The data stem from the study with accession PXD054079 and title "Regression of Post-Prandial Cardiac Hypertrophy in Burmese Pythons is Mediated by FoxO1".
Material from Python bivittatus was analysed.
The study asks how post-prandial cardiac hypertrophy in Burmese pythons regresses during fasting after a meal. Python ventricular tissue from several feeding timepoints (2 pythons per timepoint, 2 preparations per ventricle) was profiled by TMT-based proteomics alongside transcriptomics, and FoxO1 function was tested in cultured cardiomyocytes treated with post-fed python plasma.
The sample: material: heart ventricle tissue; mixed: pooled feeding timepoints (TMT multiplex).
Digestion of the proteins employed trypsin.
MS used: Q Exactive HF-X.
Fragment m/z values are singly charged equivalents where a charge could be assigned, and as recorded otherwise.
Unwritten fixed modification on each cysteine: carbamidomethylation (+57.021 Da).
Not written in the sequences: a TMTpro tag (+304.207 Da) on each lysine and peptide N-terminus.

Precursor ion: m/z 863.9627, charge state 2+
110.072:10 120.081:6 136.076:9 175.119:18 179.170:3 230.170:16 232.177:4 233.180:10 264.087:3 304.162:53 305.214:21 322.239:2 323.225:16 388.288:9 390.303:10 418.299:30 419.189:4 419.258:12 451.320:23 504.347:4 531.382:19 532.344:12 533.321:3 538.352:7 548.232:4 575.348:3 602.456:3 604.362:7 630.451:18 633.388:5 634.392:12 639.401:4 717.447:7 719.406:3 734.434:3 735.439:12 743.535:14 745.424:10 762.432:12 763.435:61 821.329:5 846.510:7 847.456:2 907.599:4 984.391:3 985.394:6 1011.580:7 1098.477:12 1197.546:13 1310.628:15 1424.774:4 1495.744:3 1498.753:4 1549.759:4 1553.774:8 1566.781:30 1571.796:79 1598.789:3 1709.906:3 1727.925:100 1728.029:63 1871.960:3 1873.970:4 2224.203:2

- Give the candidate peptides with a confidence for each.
  LLVLYSGEEDER
Conf.: very strong, 99%

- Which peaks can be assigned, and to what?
  - imm Y, 136.076
- y1+, 175.119
- y2+, 304.162
- whole tag, 305.214
- a1+, 390.303
- b1+, 418.299
- y3+, 419.189
- b2+, 531.382
- y4+, 548.232
- a3+, 602.456
- b3+, 630.451
- b4+, 743.535
- y7+, 821.329
- y8+, 984.391

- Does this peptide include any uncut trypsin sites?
  None were missed.

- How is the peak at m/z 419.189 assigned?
  The annotation at m/z 419.189 is y3+, which stands for the last 3 residues (DER), charge 1+.